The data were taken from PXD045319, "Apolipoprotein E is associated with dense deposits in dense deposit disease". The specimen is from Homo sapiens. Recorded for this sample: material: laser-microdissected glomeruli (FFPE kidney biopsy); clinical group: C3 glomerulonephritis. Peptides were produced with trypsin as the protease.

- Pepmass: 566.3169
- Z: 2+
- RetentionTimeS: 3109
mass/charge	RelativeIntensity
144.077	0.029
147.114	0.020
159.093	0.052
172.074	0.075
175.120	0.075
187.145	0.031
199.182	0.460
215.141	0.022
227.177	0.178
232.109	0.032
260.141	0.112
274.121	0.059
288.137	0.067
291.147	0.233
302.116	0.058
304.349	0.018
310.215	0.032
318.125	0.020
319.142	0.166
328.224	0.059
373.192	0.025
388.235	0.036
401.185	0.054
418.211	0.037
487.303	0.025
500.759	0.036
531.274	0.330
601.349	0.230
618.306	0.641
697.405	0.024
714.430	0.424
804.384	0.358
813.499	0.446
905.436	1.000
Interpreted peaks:
175.12: y1 +R
388.24: y3 +VN
487.30: y4 +V
601.35: y5 +N
714.43: y6 +I
813.50: y7 +V
172.07: b1 +[+57.0215]-N
319.14: b2 +F
418.21: b3 +V
697.41: y6-NH3
302.12: b2-NH3
401.19: b3-NH3
144.08: a1
291.15: a2
Candidate sequences:
#1 [+57.0215]-NFVINVVNR: moderate, 65%